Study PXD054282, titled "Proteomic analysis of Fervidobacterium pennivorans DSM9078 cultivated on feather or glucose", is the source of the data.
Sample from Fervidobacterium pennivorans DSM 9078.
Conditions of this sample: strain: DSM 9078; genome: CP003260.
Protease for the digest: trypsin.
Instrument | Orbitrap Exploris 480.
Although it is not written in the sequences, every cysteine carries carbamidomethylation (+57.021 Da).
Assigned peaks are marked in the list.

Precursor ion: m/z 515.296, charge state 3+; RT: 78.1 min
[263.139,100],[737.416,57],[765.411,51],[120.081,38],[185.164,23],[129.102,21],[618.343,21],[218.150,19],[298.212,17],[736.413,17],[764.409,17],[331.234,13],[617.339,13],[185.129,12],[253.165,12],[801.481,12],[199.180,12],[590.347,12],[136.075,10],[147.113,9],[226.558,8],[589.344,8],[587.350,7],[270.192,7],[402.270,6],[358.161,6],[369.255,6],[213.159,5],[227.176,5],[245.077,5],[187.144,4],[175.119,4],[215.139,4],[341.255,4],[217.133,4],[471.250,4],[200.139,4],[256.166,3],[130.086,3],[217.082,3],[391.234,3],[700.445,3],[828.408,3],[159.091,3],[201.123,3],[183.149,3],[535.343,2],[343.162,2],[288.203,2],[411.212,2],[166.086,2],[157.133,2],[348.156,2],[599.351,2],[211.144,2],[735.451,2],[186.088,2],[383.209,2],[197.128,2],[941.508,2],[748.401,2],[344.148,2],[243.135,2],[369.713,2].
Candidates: not identified
Observed mass: 1542.866 Da